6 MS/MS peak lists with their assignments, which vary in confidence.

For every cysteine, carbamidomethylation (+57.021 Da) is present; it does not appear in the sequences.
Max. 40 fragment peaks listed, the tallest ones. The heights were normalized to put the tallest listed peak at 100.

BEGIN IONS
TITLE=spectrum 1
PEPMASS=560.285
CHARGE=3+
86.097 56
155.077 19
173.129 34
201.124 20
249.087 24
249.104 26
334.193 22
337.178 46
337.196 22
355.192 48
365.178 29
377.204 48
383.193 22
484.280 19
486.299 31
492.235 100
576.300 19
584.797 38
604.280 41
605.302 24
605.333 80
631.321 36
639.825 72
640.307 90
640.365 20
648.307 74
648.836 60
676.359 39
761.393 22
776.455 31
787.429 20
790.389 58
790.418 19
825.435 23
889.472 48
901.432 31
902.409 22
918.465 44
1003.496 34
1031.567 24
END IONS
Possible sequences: {"(pyro)-QASIQHIQNAIDTEK": "99%"}
Calculated mass: 1677.8322 Da
Bonds covered: 9 of 14
From protein: ATP synthase peripheral stalk subunit b, mitochondrial (ATP5PB, P24539)
Protein positions: 140-154
Species: Homo sapiens
Ions assigned:
m/z 492.24: y4
m/z 640.31: y11-NH3^2
m/z 648.31: b6
m/z 639.83: y11-H2O^2
m/z 648.84: y11^2
m/z 790.39: y7
m/z 86.10: immonium L/I
m/z 377.20: y3
m/z 918.47: y8
m/z 676.36: y6
m/z 584.80: y10^2
m/z 173.13: int(SI-CO)
m/z 1003.50: b9
m/z 901.43: y8-NH3
m/z 365.18: b4-H2O
m/z 605.30: y5
m/z 383.19: b4
m/z 761.39: b7
m/z 201.12: int(SI)

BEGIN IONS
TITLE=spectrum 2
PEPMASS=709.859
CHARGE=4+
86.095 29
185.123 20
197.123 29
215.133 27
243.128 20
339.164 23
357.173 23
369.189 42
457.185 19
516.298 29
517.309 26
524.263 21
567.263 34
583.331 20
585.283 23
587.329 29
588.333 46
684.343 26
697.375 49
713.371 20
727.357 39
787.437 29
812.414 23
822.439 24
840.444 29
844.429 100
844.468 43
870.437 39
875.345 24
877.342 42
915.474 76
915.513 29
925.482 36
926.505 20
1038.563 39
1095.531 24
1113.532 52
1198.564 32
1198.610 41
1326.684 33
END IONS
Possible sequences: {"ELNIDVADVESLLVQCILDNTIHGR": "99%"}
Calculated mass: 2835.4437 Da
Bonds covered: 12 of 24
From protein: COP9 signalosome complex subunit 2 (COPS2, P61201)
Protein positions: 377-401
Species: Homo sapiens
Ions assigned:
m/z 697.38: y6
m/z 1198.61: y10
m/z 1038.56: y9
m/z 870.44: b8
m/z 925.48: y8
m/z 1326.68: y11
m/z 86.10: immonium L/I
m/z 684.34: b6
m/z 812.41: y7
m/z 339.16: b3-H2O
m/z 357.17: b3
m/z 585.28: b5
m/z 713.37: y12^2
m/z 583.33: y5

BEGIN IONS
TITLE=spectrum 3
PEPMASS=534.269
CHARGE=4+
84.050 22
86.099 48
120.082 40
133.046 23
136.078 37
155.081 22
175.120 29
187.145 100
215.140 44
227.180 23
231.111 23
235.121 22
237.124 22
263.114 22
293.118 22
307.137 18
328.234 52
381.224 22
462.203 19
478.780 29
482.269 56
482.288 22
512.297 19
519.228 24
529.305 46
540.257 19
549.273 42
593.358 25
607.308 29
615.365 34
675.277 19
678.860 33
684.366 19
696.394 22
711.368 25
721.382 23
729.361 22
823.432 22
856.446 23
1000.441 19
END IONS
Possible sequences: {"TIIITCSFTPGSCTLTAYK": "60%", "another sequence or form": "40%"}
Ions assigned:
m/z 187.15: a2
m/z 482.27: y4
m/z 86.10: immonium L/I
m/z 215.14: b2
m/z 549.27: y10^2
m/z 120.08: immonium F
m/z 136.08: immonium Y
m/z 696.39: y6
m/z 462.20: int(ITCS)
m/z 540.26: y10-H2O^2
m/z 684.37: b6-H2O

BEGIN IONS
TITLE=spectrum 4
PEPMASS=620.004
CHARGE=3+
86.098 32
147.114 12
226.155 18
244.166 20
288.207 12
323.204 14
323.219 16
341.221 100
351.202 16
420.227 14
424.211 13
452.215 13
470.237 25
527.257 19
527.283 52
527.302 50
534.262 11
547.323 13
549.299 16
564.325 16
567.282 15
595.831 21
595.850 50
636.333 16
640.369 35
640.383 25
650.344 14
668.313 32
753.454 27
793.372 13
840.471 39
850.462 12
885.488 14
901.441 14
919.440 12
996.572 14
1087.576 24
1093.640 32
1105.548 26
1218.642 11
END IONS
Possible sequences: {"DSGPLPTPPGVSLLGEPPK": "99%"}
Calculated mass: 1856.9884 Da
Bonds covered: 12 of 18
From protein: Isoform 2 of Ribonucleoprotein PTB-binding 1 (RAVER1, Q8IY67-2)
Protein positions: 482-500
Species: Homo sapiens
Ions assigned:
m/z 341.22: y3
m/z 527.28: y5
m/z 595.85: y12^2
m/z 840.47: y8
m/z 640.37: y6
m/z 86.10: immonium L/I
m/z 668.31: b7
m/z 1093.64: y11
m/z 753.45: y7
m/z 1105.55: b12
m/z 244.17: y2
m/z 226.16: y2-H2O
m/z 351.20: int(PPGV)
m/z 567.28: b6
m/z 901.44: b10-H2O
m/z 996.57: y10
m/z 547.32: y11^2
m/z 452.22: b5-H2O
m/z 147.11: y1
m/z 919.44: b10
m/z 1218.64: b13

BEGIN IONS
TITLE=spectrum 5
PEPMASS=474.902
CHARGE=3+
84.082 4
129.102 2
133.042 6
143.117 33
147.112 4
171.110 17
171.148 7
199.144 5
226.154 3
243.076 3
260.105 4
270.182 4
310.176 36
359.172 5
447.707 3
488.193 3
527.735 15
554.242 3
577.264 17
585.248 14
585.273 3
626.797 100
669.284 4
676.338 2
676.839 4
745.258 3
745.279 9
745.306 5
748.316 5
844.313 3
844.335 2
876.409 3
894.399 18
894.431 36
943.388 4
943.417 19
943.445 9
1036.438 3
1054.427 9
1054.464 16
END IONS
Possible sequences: {"AVVVCPKDEDYK": "99%"}
Calculated mass: 1421.6861 Da
Bonds covered: 9 of 11
From protein: Heterogeneous nuclear ribonucleoprotein U (HNRNPU, Q00839)
Protein positions: 603-614
Species: Homo sapiens
Ions assigned:
m/z 626.80: y10^2
m/z 894.43: y7
m/z 310.18: y2
m/z 143.12: a2
m/z 171.11: b2
m/z 577.26: y9^2
m/z 1054.46: y8
m/z 527.74: y8^2
m/z 585.25: int(PKDED)
m/z 171.15: int(VV-CO)
m/z 133.04: immonium C(cam)
m/z 748.32: int(PKDEDY)
m/z 359.17: int(VVC)
m/z 199.14: int(VV)
m/z 147.11: y1
m/z 669.28: y5
m/z 260.11: int(VC)
m/z 84.08: immonium K-NH3
m/z 270.18: b3
m/z 226.15: int(PK)
m/z 1036.44: y8-H2O
m/z 876.41: y7-H2O
m/z 447.71: y7^2
m/z 554.24: y4
m/z 129.10: y1-H2O
m/z 676.34: y11^2

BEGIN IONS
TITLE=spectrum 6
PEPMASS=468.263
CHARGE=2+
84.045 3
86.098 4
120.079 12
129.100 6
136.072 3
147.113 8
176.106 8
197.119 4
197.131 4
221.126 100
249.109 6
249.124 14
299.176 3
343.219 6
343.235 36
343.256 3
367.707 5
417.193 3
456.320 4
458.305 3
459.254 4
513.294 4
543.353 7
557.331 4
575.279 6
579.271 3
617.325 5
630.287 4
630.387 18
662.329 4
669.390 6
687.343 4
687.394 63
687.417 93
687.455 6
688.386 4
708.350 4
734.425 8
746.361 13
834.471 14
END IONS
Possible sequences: {"TFGSSLPVK": "99%"}
Calculated mass: 934.5124 Da
Bonds covered: 7 of 8
From protein: Nuclear pore complex protein Nup133 (NUP133, Q8WUM0)
Protein positions: 83-91
Species: Homo sapiens
Ions assigned:
m/z 343.24: y3
m/z 630.39: y6
m/z 834.47: y8
m/z 249.12: b2
m/z 120.08: immonium F
m/z 147.11: y1
m/z 543.35: y5
m/z 669.39: y7-H2O
m/z 575.28: b6-H2O
m/z 459.25: p-H2O^2
m/z 456.32: y4
m/z 197.13: int(PV)
m/z 86.10: immonium L/I

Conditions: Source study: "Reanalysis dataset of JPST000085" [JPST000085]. Source organism: Homo sapiens. Digestion enzyme: trypsin. The mass spectrometer was TripleTOF 5600.